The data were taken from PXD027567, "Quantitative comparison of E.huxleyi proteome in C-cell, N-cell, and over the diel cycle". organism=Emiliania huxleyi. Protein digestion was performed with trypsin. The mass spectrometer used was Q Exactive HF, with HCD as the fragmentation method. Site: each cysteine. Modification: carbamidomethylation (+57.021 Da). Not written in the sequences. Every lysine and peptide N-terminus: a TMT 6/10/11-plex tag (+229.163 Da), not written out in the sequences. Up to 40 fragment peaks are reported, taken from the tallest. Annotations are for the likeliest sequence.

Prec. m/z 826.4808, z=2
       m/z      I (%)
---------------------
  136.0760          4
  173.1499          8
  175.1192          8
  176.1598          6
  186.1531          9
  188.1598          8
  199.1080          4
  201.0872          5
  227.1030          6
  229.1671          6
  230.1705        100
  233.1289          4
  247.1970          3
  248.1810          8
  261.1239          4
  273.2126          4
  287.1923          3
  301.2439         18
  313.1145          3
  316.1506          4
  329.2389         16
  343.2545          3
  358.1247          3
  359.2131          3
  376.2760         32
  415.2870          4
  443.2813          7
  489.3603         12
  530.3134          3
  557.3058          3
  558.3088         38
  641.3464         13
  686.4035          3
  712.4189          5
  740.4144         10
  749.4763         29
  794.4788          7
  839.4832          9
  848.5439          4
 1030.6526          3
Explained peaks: imm. Y = 136.0760, intact tag = 230.1705, a(1) = 301.2439, b(1) = 329.2389, y(1) = 376.2760, a(2) = 415.2870, b(2) = 443.2813, y(2) = 489.3603, a(3) = 530.3134, b(3) = 558.3088, b(4)-CH4SO = 641.3464, b(5)-CH4SO = 740.4144, y(4) = 749.4763, p-CH4SO^2 = 794.4788, b(6)-CH4SO = 839.4832, y(5) = 848.5439, y(7)-CH4SO = 1030.6526
Top hit: VNDM(ox)VVPYLK [very high, 99%]
Modified residues: oxidation on M4
Chemical formula: C70[13C]8H128N14[15N]2O20S
Precursor error: +3.0 ppm
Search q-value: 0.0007
Order not fixed by the main ion series: M4-V5, P7-Y8